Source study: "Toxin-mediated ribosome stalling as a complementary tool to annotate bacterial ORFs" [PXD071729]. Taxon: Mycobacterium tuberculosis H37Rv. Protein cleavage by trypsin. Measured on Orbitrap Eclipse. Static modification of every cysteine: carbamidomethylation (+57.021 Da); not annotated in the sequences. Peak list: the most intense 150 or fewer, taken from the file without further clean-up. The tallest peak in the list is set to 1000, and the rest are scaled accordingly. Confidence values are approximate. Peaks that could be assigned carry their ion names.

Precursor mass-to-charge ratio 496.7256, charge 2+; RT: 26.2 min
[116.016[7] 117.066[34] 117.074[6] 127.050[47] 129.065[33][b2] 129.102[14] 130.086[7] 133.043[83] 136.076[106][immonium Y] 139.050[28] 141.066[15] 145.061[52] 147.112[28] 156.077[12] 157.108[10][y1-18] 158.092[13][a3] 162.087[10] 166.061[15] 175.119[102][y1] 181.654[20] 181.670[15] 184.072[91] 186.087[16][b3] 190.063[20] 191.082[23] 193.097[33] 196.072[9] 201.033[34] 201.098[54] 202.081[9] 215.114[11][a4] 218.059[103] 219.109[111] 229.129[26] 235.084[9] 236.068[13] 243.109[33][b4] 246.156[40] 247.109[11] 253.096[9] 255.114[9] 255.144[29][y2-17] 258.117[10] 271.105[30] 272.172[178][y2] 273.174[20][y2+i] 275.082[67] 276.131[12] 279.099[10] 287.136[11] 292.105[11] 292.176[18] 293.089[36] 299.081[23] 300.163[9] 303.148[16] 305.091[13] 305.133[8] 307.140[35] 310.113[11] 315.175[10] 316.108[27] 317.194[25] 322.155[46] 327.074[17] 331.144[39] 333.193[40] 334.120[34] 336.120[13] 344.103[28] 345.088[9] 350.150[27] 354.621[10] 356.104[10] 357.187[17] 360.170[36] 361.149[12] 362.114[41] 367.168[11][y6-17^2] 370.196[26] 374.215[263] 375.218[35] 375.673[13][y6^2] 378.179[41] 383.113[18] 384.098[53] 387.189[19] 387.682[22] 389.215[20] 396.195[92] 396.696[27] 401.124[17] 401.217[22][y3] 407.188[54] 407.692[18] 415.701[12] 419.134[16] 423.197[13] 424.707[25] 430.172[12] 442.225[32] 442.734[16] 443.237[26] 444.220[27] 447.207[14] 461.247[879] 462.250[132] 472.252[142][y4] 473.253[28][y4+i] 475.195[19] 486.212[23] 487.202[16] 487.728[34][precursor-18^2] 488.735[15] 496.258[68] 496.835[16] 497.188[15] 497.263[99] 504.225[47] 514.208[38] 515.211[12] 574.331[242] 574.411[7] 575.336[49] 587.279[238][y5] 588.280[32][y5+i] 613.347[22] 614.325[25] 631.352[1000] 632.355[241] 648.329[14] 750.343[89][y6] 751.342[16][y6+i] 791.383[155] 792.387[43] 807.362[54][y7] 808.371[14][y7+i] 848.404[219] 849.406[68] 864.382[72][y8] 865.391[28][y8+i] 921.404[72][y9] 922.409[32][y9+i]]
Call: AGGGYDAEPR
Confidence: confident
Also possible: nothing close
Elemental formula: C41H61N13O16
Theoretical neutral mass: 991.4359 Da
Share of listed intensity explained: 19%
Bonds covered: 9 of 9
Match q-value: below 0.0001
Protein's organism: Mycobacterium tuberculosis
Observed mass: 991.437 Da
Order not shown by the fragments: none